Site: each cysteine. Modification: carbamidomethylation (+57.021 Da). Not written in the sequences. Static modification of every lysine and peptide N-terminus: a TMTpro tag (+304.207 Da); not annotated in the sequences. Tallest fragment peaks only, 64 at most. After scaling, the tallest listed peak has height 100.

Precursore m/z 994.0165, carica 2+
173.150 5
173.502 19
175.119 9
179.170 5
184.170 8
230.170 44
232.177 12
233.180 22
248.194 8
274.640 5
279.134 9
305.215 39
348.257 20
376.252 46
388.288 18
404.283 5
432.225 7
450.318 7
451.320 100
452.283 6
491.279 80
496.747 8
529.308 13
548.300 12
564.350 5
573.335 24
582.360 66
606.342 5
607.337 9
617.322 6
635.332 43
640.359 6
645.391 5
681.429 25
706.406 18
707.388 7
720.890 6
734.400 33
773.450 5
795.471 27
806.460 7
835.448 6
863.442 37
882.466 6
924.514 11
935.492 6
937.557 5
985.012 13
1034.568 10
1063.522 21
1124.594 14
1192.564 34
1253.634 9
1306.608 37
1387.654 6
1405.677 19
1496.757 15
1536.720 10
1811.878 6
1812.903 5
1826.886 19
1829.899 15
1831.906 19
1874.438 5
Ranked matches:
1. ADGSVEEAENVMK (0.99)
Bonds covered: 11 of 12
Peaks accounted for:
| m/z | ion |
|---|---|
| 451.320 | y1 |
| 491.279 | b2 |
| 582.360 | y2 |
| 376.252 | b1 |
| 635.332 | b4 |
| 305.215 | tag ion |
| 1306.608 | b10 |
| 863.442 | b6 |
| 1192.564 | b9 |
| 734.400 | b5 |
| 795.471 | y4 |
| 681.429 | y3 |
| 1063.522 | b8 |
| 348.257 | a1 |
| 1405.677 | b11 |
| 706.406 | a5 |
| 1496.757 | y11 |
| 1124.594 | y7 |
| 985.012 | precursor-H2O^2 |
| 548.300 | b3 |
| 924.514 | y5 |
| 1536.720 | b12 |
| 1253.634 | y8 |
| 607.337 | a4 |
| 835.448 | a6 |
| 617.322 | b4-H2O |
| 1387.654 | b11-H2O |
| 564.350 | y2-H2O |

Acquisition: Derived from Rattus norvegicus. Proteins were subjected to digestion with trypsin. Mass spectrometer: Orbitrap Fusion. Fragmentation method: HCD.